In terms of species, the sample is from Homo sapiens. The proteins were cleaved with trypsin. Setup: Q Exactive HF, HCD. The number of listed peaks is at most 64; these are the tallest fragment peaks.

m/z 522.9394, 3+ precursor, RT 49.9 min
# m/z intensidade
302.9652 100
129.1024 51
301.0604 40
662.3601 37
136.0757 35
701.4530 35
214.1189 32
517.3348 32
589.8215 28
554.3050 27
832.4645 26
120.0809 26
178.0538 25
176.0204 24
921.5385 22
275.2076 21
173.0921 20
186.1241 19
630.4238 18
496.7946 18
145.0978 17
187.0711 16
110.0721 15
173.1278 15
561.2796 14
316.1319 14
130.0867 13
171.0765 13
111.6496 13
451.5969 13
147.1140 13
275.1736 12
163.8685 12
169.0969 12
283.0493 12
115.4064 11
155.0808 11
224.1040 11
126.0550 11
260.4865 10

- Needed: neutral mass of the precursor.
  The neutral mass is 1565.796 Da, from (m/z − 1.00728) × 3.

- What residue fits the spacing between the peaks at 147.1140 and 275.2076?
  They sit 128.0936 apart, and that matches lysine (K) (residue mass 128.0950).

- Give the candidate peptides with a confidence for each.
    ESATADAGYAILEKK: 0.99

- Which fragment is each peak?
  y(1) = 147.1140; y(2) = 275.2076; y(4) = 517.3348; y(5) = 630.4238; y(6) = 701.4530; y(8) = 921.5385; y(9) 2+ = 496.7946; y(10) 2+ = 554.3050; y(11) 2+ = 589.8215; y(1)-H2O = 129.1024; y(1)-NH3 = 130.0867; Y immonium = 136.0757

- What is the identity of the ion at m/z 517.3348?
  You are looking at y(4) at m/z 517.3348, which corresponds to the last 4 residues (LEKK), charge 1+.

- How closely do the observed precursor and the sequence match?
  Referenced to the computed m/z of 522.9385, the error is +1.7 ppm.

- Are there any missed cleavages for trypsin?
  1; cleavage was missed after K14.